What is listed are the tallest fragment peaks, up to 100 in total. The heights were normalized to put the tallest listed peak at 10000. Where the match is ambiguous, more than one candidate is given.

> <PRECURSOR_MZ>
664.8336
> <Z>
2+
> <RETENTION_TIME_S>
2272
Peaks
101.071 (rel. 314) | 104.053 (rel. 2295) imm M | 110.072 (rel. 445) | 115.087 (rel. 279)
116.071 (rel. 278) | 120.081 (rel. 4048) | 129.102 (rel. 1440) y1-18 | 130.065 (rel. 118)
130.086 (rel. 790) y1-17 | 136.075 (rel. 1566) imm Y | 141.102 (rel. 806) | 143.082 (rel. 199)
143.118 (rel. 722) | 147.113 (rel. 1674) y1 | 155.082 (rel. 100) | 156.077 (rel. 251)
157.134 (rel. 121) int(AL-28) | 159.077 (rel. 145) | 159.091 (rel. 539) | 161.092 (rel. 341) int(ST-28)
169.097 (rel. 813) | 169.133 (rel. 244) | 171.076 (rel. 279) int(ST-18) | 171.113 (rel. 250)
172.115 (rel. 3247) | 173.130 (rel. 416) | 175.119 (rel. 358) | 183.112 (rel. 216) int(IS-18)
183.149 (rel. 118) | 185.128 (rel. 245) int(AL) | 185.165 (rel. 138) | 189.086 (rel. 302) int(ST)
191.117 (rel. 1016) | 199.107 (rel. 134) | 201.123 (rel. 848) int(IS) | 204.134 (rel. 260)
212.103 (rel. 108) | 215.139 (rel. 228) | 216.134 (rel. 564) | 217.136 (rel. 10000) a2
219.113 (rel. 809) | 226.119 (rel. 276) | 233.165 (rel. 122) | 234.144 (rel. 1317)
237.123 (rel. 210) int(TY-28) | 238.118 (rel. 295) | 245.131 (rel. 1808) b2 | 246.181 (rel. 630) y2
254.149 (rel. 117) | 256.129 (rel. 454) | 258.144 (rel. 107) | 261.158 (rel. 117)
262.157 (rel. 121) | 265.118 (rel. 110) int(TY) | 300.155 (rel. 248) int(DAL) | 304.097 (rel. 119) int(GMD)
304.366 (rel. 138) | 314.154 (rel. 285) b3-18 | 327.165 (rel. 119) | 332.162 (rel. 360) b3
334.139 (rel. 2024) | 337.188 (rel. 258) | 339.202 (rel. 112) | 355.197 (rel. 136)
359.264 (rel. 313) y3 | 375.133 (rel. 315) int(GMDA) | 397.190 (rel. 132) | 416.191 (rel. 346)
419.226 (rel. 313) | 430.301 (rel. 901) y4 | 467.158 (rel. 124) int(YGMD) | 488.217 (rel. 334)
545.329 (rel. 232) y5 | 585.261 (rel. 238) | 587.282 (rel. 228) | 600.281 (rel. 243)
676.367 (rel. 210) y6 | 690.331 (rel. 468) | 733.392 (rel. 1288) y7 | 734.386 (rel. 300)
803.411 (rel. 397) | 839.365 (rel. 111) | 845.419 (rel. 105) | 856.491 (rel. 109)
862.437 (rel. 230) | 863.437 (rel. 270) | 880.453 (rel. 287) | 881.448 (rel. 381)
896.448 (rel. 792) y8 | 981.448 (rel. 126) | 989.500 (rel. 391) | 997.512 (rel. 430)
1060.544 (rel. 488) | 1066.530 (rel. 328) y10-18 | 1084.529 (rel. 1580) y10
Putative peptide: MISTYGMDALVK
Est. probability: 99%
Formula: C58H97N13O18S2
Monoisotopic mass: 1327.6516 Da
Precursor mass error: +0.8 ppm
Share of listed intensity explained: 51%
Backbone bonds with an ion: 10 of 11
From protein: 60S acidic ribosomal protein P1 (PCOR1329_LOCUS34734, A0ABN9T1T1)
Protein positions: 60-71
Observed mass: 1327.653 Da
Residues the ladder does not order: M1-I2

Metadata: Taxon: Prorocentrum donghaiense. Metaproteomic comparison of field-collected cells of the bloom-forming marine dinoflagellate Prorocentrum donghaiense at non-bloom, mid-bloom and late-bloom stages, asking how high biomass growth is sustained under low CO2 and inorganic nutrients. The deposited runs appear to be high-pH fractions of peptide samples. Conditions of this sample: material: cells (field phytoplankton); setting: coastal sea, dinoflagellate bloom area; extract: tryptic peptides, high-pH reversed-phase fraction. Cleaved with trypsin. How were the spectra acquired? On Q Exactive HF, using HCD.